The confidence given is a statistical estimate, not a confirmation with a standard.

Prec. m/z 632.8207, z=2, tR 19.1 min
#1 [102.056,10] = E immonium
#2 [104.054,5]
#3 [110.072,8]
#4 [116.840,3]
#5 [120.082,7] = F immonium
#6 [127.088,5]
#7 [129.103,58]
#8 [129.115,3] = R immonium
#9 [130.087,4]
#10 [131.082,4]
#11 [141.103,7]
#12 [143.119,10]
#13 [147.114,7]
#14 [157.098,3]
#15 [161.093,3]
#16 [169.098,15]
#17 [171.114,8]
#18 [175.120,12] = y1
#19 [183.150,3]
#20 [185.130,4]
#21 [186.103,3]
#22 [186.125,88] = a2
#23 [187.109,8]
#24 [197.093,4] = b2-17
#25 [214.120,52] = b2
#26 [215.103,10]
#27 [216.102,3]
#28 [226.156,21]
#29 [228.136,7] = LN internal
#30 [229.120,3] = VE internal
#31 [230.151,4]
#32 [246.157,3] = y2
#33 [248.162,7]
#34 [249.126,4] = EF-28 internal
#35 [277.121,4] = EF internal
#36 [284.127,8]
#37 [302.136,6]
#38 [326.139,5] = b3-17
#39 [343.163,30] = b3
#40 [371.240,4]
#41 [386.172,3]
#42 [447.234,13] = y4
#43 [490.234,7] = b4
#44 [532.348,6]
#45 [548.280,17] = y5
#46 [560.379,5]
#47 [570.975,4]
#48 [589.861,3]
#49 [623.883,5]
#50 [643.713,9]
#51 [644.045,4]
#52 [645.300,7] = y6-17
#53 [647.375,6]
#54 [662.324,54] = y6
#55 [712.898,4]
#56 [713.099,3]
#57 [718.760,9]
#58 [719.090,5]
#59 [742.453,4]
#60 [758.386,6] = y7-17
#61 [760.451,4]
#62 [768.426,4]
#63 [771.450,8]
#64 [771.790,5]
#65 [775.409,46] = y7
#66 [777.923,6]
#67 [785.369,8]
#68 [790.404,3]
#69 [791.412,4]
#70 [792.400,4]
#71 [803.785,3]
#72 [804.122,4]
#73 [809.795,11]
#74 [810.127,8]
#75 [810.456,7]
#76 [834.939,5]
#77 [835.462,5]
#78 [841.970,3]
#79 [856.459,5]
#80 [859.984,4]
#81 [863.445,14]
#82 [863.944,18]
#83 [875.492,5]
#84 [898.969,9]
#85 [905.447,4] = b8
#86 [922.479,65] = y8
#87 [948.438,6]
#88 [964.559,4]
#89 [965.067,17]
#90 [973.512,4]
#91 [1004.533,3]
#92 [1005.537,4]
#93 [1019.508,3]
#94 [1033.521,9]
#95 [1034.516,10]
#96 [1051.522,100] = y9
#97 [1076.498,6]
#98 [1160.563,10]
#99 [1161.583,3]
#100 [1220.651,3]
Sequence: NVEFLNTSNAR [0.99]
Molecular formula: C53H85N17O19; Theoretical neutral mass: 1263.6208 Da; Precursor error: +4.8 ppm; Intensity explained: 51%; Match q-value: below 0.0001; Observed mass: 1263.627 Da

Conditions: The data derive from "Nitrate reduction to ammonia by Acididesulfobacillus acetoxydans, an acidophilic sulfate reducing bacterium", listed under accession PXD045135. Sample source (organism): Acididesulfobacillus acetoxydans. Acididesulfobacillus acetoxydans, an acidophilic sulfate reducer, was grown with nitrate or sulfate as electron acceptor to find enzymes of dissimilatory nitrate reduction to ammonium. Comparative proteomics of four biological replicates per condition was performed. The sample: strain: DSM 29876; material: cells; medium: anoxic basal medium with glycerol and yeast extract; time: mid-exponential phase; treatment: nitrate as electron acceptor (20 mM nitrate). Peptides were generated by digestion with trypsin. Instrument used: Orbitrap Exploris 480. Fragmentation used: HCD.